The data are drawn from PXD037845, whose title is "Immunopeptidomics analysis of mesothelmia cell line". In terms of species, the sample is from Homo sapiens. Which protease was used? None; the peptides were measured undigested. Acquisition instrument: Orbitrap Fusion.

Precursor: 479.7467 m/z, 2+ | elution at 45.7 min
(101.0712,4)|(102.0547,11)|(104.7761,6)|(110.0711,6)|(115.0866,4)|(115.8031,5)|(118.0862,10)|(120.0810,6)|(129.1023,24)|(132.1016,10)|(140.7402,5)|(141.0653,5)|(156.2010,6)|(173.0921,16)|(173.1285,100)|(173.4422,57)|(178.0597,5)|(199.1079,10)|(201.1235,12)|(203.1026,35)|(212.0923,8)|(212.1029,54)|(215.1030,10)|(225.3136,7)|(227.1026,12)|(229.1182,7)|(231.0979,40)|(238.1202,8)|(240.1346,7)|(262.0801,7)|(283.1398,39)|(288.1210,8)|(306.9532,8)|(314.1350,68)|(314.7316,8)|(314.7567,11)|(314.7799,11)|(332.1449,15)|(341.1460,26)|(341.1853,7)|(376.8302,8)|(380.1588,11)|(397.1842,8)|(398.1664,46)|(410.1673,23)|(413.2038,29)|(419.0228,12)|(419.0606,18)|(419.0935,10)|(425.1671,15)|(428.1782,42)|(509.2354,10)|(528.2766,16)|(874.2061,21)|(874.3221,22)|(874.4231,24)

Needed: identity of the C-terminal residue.
Leucine or isoleucine [L/I].

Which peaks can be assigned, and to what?
132.1016 y1 +I, 231.0979 b2 +TE, 332.1449 b3 +T, 528.2766 b5 +VP, 229.1182 y2-NH3, 314.1350 b3-H2O, 413.2038 b4-H2O, 203.1026 a2, 283.1398 internal PNA, 397.1842 internal PNAN, 102.0547 imm E

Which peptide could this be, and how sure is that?
1) TETVPNANI (probable)

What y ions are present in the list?
y1.